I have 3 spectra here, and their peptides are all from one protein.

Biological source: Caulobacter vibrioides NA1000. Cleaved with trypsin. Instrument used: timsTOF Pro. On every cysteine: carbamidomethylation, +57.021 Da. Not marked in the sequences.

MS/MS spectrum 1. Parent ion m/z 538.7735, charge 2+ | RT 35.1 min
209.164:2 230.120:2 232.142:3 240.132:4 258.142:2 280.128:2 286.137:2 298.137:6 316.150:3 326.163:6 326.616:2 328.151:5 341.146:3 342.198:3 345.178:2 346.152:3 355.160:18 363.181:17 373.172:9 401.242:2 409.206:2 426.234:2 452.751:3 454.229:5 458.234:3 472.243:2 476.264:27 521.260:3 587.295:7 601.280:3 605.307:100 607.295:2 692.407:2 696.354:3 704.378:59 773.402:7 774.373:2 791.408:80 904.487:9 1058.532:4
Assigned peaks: {"232.142": "y2", "363.181": "y3", "476.264": "y4", "605.307": "y5", "704.378": "y6", "791.408": "y7", "904.487": "y8", "452.751": "y8++", "286.137": "b3", "373.172": "b4", "472.243": "b5", "601.280": "b6", "346.152": "y3-NH3", "587.295": "y5-H2O", "773.402": "y7-H2O", "774.373": "y7-NH3", "355.160": "b4-H2O", "454.229": "b5-H2O", "696.354": "b7-H2O", "258.142": "a3", "345.178": "a4", "316.150": "DLS internal"}
Sequence: GDLSVELMGR (confidence 0.99)

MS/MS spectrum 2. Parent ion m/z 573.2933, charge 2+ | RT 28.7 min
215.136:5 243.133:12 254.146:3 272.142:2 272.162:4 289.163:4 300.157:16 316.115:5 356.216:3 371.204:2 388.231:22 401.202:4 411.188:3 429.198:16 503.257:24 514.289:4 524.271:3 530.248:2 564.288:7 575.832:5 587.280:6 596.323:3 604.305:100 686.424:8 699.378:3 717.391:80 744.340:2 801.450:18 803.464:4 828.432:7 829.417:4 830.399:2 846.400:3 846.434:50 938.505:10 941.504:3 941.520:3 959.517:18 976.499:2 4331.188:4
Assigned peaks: {"289.163": "y2", "388.231": "y3", "503.257": "y4", "604.305": "y5", "717.391": "y6", "846.434": "y7", "959.517": "y8", "300.157": "b3", "429.198": "b4", "371.204": "y3-NH3", "587.280": "y5-NH3", "699.378": "y6-H2O", "941.504": "y8-H2O", "411.188": "b4-H2O", "524.271": "b5-H2O", "272.162": "a3", "401.202": "a4", "564.288": "prec-H2O++", "243.133": "EL internal"}
Sequence: GELEITDVNR (confidence 0.99)

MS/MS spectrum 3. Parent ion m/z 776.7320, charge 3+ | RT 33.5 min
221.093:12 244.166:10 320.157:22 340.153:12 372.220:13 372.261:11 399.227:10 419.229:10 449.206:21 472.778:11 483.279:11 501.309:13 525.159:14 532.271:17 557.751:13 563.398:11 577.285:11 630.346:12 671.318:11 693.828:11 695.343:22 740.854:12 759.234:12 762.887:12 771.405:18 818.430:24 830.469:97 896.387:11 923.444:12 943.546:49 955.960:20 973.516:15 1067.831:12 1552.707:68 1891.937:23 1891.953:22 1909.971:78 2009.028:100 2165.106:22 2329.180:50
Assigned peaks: {"244.166": "y2", "372.261": "y3", "501.309": "y4", "630.346": "y5", "372.220": "y6++", "830.469": "y7", "943.546": "y8", "1909.971": "y16", "2009.028": "y17", "2165.106": "y19", "221.093": "b2", "320.157": "b3", "419.229": "b4", "695.343": "b6", "1891.953": "y16-H2O", "740.854": "b13-H2O++"}
Sequence: YGVVEFDKQM[Oxidation]TALSIEEKPK (confidence 0.99)

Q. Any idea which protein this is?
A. Glucose-1-phosphate thymidylyltransferase (CCNA_01199, A0A0H3C7C7).

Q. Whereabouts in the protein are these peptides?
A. YGVVEFDKQMTALSIEEKPK (143-162), GELEITDVNR (193-202), GDLSVELMGR (208-217).

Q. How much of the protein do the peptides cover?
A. Out of 289 residues, 40; that is 14%.